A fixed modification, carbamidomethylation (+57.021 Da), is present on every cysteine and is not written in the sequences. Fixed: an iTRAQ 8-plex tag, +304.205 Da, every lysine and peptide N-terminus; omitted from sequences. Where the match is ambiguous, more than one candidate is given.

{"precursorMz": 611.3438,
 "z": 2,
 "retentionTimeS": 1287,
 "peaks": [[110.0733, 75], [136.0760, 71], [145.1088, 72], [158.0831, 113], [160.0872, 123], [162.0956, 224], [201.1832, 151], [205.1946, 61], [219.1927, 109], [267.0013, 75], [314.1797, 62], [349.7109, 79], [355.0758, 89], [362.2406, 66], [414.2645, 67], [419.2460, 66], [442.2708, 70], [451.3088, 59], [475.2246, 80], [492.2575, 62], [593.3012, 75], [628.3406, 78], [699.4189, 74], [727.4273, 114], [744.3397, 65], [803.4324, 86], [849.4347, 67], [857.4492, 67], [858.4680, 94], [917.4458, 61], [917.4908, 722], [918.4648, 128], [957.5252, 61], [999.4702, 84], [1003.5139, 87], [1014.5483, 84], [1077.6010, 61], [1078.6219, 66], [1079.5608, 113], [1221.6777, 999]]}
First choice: GGPLTGPYR
Probability: 0.90
Modified residues: only the fixed ones
Formula: C48[13C]7H88N15[15N]O15
Calculated mass: 1220.6820 Da
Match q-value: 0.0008
From protein: Carbonic anhydrase (CA3, A0ABI7XYG0)
Neutral mass: 1220.673 Da
Stretches of unproven order: P3-L4, G6-R9
Annotated peaks: Y immonium (136.0760), b1 (362.2406), y4-NH3 (475.2246), y4 (492.2575), y5 (593.3012), y7 (803.4324)

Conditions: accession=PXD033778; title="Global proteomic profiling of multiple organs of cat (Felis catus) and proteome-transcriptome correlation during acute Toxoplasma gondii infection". Taxonomy: Felis catus. Sample details: time: 7 days post-infection. Cleavage enzyme: trypsin. Acquisition was done on TripleTOF 5600.